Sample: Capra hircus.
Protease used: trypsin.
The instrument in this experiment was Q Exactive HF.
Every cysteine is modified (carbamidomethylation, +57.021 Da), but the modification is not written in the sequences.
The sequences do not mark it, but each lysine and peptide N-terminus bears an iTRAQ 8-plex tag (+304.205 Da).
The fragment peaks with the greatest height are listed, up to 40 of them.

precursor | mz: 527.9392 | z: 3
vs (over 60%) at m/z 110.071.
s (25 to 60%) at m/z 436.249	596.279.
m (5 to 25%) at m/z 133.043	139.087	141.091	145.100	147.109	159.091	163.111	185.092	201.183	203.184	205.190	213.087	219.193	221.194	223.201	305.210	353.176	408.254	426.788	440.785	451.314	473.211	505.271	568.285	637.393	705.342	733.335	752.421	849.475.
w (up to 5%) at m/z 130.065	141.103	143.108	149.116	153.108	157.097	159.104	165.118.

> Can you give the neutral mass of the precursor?
Neutral mass: 1580.796 Da; formula: (m/z − 1.00728) × 3.

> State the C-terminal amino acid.
Lysine (K)

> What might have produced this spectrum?
MCHPDWK (prob. 99%)

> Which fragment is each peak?
imm(H) 110.071, imm(C(cam)) 133.043, imm(W) 159.091, internal PD-CO 185.092, internal PD 213.087, intact tag 305.210, a1 408.254, b1 436.249, y1 451.314, b5²⁺ 473.211, a2 568.285, b2 596.279, y2 637.393, a3 705.342, b3 733.335, y3 752.421, y4 849.475

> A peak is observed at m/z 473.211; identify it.
For m/z 473.211, the assignment is b5²⁺: the first 5 residues (MCHPD), charge 2+.

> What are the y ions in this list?
y1, y2, y3 and y4.